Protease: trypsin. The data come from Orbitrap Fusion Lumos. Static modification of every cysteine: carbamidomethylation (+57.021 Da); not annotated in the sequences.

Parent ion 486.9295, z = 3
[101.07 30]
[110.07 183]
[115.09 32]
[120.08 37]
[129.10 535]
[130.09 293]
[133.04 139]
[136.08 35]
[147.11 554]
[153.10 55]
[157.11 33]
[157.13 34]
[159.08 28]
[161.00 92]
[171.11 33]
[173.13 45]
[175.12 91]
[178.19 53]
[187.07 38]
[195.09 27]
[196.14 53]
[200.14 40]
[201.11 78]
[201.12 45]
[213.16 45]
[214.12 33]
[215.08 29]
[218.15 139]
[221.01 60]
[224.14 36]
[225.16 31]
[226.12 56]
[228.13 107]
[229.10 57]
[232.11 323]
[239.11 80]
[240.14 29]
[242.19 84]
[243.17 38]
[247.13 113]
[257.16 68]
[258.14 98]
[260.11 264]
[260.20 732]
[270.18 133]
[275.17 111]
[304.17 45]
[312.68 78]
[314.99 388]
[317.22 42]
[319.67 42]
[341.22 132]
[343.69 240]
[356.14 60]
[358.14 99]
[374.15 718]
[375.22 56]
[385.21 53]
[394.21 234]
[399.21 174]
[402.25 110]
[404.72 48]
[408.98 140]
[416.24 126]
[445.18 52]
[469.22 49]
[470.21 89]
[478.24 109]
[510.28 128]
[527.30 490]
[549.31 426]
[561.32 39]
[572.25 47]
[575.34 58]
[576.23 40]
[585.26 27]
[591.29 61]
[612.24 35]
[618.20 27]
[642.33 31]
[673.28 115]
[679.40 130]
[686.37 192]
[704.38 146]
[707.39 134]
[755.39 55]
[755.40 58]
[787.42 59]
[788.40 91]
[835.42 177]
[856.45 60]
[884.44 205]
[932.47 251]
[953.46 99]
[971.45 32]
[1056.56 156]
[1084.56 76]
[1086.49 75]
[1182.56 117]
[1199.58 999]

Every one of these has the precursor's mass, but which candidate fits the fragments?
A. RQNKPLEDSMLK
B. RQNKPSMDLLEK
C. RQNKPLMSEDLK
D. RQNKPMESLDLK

Candidate D: RQNKPMESLDLK. Looking at matched b and y ions, we get 8 for A, 6 for B, 11 for C and 14 for D.

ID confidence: 0.99
Ion assignments: 147.11 y1, 260.20 y2, 375.22 y3, 575.34 y5, 704.38 y6, 835.42 y7, 932.47 y8, 399.21 b3, 527.30 b4, 312.68 b5++, 755.39 b6, 884.44 b7, 1084.56 b9, 1199.58 b10, 129.10 y1-H2O, 130.09 y1-NH3, 242.19 y2-H2O, 243.17 y2-NH3, 686.37 y6-H2O, 343.69 y6-H2O++, 510.28 b4-NH3, 304.17 b5-NH3++, 953.46 b8-H2O, 1182.56 b10-NH3, 591.29 b10-H2O++, 856.45 a7, 1056.56 a9, 173.13 int(SL-CO), 201.11 int(PM-CO), 201.12 int(SL), 229.10 int(PM), 358.14 int(PME), 673.28 int(PMESLD), 101.07 imm. Q